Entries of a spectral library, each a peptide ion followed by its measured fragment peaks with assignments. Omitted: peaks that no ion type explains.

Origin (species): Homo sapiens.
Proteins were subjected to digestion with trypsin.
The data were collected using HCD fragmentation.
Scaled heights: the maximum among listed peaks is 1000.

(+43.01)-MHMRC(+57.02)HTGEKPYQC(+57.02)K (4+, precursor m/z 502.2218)
896.3463 : 60 <b6>
695.3165 : 1000 <y5>
611.2742 : 301 <y14^3+>
598.2651 : 512 <y4>
592.2333 : 152 <b9^2+>
583.7259 : 124 <b9-NH3^2+>
565.5891 : 347 <y13^3+>
555.7700 : 65 <y9^2+>
519.2044 : 53 <b8-NH3^2+>
498.2150 : 250 <p-NH3^4+ M+1>
497.9658 : 262 <p-NH3^4+>
458.9593 : 342 <y14^4+ M+1>
458.7072 : 294 <y14^4+>
435.2003 : 158 <y3>
418.1750 : 285 <y3-NH3>
417.1918 : 229 <y3-H2O>
389.1822 : 198 <internal PYQ>
348.1626 : 517 <y5^2+>
312.1136 : 162 <b2>
307.1434 : 395 <y2>
289.1313 : 60 <y2-H2O>
147.1133 : 180 <y1>
Match probability: 99%

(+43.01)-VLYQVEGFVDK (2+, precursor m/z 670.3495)
1084.5275 : 752 <y9>
921.4647 : 468 <y8>
904.4506 : 363 <y8-NH3>
793.4097 : 931 <y7>
694.3397 : 480 <y6>
565.2982 : 497 <y5>
405.2128 : 182 <internal LYQ>
361.2110 : 146 <y3>
292.1290 : 557 <internal YQ>
262.1393 : 206 <y2>
256.1656 : 914 <b2>
228.1720 : 93 <a2>
147.1130 : 160 <y1>
143.0816 : 842 <b1>
136.0757 : 1000 <imm Y>
130.0872 : 94 <y1-NH3>
129.1024 : 318 <y1-H2O>
120.0812 : 539 <imm F>
115.0866 : 683 <a1>
102.0555 : 106 <imm E>
Match probability: 99%

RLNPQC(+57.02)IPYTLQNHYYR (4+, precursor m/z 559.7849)
1355.6625 : 84 <y10 M+1>
1354.6595 : 66 <y10>
1257.6051 : 165 <y9>
1094.5408 : 521 <y8>
1077.5159 : 63 <y8-NH3>
993.4923 : 310 <y7>
882.4645 : 76 <b7>
880.4087 : 409 <y6>
863.3824 : 85 <y6-NH3>
854.4684 : 173 <a7>
769.3797 : 641 <b6>
752.3495 : 359 <y5>
741.3845 : 234 <a6>
677.8325 : 678 <y10^2+>
668.8273 : 128 <y10-H2O^2+>
638.3064 : 198 <y4>
629.3062 : 236 <y9^2+>
609.3484 : 565 <b5>
581.3539 : 76 <a5>
547.7743 : 250 <y8^2+>
501.2473 : 151 <y3>
497.2505 : 98 <y7^2+>
452.5577 : 65 <y10^3+ M+1>
452.2241 : 64 <y10^3+>
385.1932 : 222 <b6^2+>
384.2364 : 1000 <b3>
367.2099 : 67 <b3-NH3>
362.1718 : 240 <internal PYT>
356.2415 : 55 <a3>
344.1614 : 108 <internal PYT-H2O>
338.1831 : 142 <y2>
305.1779 : 155 <b5^2+>
296.6641 : 54 <b5-NH3^2+>
270.1932 : 87 <b2>
265.1187 : 59 <internal YT>
261.1241 : 354 <internal PY>
241.1484 : 111 <b4^2+>
233.1291 : 634 <internal PY-CO>
226.1194 : 287 <internal PQ>
175.1196 : 183 <y1>
136.0762 : 394 <imm Y>
133.0435 : 317 <imm C(cam)>
110.0720 : 107 <imm H>
101.0717 : 60 <imm Q>
Match probability: 99%